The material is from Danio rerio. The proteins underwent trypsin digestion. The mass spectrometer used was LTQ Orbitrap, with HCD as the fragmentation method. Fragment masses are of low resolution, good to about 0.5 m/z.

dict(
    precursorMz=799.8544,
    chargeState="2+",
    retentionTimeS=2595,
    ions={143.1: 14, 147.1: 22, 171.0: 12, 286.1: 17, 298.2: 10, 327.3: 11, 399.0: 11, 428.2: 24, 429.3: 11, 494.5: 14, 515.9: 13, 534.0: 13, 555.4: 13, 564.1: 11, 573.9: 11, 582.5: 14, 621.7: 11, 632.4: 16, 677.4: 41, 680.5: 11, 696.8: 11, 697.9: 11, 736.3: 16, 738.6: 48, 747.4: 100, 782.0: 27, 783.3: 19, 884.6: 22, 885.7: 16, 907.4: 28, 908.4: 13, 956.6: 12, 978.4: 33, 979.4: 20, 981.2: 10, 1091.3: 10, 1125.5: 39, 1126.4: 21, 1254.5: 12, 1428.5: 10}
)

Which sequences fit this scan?
VASSEFADDPC[Carbamidomethyl]SSVK (0.99)

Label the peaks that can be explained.
| m/z | ion |
|---|---|
| 147.1 | y1 |
| 677.4 | y6 |
| 907.4 | y8 |
| 978.4 | y9 |
| 1125.5 | y10 |
| 1254.5 | y11 |
| 1428.5 | y13 |
| 327.3 | b4-H2O |
| 143.1 | a2 |
| 908.4 | y8 13C |
| 979.4 | y9 13C |
| 1126.4 | y10 13C |

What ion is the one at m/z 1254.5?
Peak at m/z 1254.5, assigned y11: the last 11 residues (EFADDPCSSVK), charge 1+.

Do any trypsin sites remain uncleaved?
Missed cleavages: none.

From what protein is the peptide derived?
Catenin alpha-2 (Ctnna2, B7ZC77), residues 105 to 119.